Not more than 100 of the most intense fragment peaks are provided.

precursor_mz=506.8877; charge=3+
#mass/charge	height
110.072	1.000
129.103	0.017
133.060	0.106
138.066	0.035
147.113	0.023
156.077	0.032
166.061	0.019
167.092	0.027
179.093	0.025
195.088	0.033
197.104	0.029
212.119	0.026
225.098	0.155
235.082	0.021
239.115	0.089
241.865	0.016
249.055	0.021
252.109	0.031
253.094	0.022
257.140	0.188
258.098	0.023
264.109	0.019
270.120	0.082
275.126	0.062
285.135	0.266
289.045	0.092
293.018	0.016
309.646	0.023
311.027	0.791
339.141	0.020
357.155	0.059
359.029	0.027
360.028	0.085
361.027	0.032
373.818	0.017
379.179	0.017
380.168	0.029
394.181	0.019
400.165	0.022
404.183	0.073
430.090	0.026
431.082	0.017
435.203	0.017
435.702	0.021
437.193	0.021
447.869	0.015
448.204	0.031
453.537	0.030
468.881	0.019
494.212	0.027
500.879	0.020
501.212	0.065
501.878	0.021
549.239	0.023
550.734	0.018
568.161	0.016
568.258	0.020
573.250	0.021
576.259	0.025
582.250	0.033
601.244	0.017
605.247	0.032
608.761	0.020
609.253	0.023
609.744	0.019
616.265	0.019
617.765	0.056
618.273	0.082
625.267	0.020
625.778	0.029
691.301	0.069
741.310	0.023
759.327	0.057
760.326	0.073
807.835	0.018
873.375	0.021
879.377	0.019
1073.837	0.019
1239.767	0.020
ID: HFHSHNHQHSHN (prob. 99%)
Chemical formula: C64H83N27O18
Intensity explained: 55%
Cleavages seen: 9 of 11
Protein match: Zinc transporter ZIP10 (SLC39A10, Q9ULF5)
Taxon: Homo sapiens
Residues the ladder does not order: S4-H5, H7-Q8
Annotation:
imm. H 110.07
y1 133.06
internal-HS-CO 197.10
internal-HS 225.10
y2-H2O 252.11
y2-NH3 253.09
a2 257.14
y2 270.12
b2 285.14
y3-H2O 339.14
y3 357.16
y6(2+) 380.17
b3-H2O 404.18
y7(2+) 437.19
y4 494.21
prec-H2O(3+) 500.88
prec-NH3(3+) 501.21
y9(2+) 549.24
b9-NH3(2+) 573.25
y5-NH3 605.25
y10-H2O(2+) 608.76
y10-NH3(2+) 609.25
b10-H2O(2+) 616.27
y10(2+) 617.77
b10(2+) 625.27
y11(2+) 691.30
y6-H2O 741.31
y6 759.33
b6 760.33
y7 873.38
b7-H2O 879.38

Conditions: The sample was sourced from Homo sapiens. Recorded for this sample: strain: U2OS; treatment: hydroxyurea; time: 24 h; extract: His10-SUMO-2 conjugate purification (denaturing). Fragmented by HCD.